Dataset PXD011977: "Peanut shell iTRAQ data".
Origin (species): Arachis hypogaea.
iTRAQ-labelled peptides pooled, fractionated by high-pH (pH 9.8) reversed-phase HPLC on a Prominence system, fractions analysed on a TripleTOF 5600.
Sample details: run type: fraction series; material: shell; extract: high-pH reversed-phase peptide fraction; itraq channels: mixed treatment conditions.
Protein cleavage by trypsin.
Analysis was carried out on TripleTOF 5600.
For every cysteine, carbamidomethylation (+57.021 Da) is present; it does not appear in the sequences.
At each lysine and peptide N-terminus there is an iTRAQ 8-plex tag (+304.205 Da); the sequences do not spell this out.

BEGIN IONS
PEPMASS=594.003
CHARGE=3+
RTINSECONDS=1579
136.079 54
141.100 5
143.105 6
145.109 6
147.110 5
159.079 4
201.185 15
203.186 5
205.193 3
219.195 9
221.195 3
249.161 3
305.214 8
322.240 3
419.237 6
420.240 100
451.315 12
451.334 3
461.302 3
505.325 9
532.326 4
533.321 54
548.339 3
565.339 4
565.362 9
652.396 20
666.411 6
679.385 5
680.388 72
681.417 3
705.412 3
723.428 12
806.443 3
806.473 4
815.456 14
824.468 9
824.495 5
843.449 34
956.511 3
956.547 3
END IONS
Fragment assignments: 451.315 -> y1; 565.362 -> y2; 666.411 -> y3; 723.428 -> y4; 824.468 -> y5; 420.240 -> b1; 533.321 -> b2; 680.388 -> b3; 843.449 -> b4; 956.547 -> b5; 548.339 -> y2-NH3; 705.412 -> y4-H2O; 806.473 -> y5-H2O; 505.325 -> a2; 652.396 -> a3; 815.456 -> a4; 136.079 -> Imm-Y; 305.214 -> tag ion
Peptide matches: {"DIFYITGTNK": "very high, 99%"}
Monoisotopic mass: 1779.0028 Da; Explained intensity: 80%; Backbone bonds with an ion: 9 of 9; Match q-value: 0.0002; Observed mass: 1778.987 Da; Order not shown by the fragments: none